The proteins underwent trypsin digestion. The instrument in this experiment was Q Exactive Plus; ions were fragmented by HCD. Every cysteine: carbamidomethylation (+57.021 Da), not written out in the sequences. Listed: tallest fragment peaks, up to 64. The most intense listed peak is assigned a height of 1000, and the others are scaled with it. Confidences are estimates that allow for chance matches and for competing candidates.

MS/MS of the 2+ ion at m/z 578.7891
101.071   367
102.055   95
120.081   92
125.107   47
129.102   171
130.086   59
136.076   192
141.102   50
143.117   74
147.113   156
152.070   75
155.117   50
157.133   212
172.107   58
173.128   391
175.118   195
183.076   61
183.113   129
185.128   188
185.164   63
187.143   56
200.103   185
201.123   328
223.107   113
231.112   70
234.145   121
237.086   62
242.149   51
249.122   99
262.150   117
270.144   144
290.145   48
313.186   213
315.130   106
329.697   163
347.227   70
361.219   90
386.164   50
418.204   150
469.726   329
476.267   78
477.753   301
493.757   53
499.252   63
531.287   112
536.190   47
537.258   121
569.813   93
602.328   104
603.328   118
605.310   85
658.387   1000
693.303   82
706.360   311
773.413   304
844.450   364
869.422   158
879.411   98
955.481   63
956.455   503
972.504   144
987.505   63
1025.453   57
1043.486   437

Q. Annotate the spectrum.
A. 147.113 is y1 +K, 234.145 is y2 +S, 347.227 is y3 +L, 476.267 is y4 +E, 605.310 is y5 +E, 706.360 is y6 +T, 869.422 is y7 +Y, 956.455 is y8 +S, 1043.486 is y9 +S, 201.123 is b2 +LS, 129.102 is y1-H2O, 130.086 is y1-NH3, 469.726 is y8-H2O 2+, 183.113 is b2-H2O, 270.144 is b3-H2O, 173.128 is a2, 102.055 is imm. E, 136.076 is imm. Y

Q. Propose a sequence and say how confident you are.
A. {"LSSYTEELSK": "99%"}